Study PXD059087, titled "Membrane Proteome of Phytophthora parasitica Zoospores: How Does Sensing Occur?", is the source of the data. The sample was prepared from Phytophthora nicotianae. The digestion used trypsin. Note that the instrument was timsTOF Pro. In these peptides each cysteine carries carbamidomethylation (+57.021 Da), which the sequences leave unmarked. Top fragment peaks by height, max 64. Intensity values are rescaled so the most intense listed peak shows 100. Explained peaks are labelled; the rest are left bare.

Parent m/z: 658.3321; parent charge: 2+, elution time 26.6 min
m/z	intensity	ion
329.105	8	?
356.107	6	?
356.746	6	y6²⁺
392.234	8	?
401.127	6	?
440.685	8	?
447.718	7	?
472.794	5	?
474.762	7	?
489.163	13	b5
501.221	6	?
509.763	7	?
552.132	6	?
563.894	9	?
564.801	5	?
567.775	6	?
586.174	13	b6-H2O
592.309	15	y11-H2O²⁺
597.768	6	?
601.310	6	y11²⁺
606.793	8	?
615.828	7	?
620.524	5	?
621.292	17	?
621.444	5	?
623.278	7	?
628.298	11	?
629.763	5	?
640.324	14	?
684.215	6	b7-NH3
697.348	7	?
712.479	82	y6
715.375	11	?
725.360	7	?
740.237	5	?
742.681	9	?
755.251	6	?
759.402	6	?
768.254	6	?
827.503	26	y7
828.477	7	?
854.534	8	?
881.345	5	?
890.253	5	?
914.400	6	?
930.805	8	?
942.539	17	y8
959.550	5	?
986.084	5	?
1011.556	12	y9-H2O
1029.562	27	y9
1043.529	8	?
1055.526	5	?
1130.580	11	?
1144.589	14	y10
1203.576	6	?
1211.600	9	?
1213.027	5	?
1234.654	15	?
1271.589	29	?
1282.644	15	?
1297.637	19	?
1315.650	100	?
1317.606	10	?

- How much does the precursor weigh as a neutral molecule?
  Using (m/z − 1.00728) × 2, the mass is 1314.650 Da.

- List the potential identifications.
  1. NGDSDDPTLLIR (very strong, 99%)

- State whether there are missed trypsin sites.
  No.

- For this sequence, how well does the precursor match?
  The deviation from the calculated m/z of 658.3281 is +6.1 ppm.

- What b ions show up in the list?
  b5.

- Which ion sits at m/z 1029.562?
  m/z 1029.562 represents y9, namely the last 9 residues (SDDPTLLIR), charge 1+.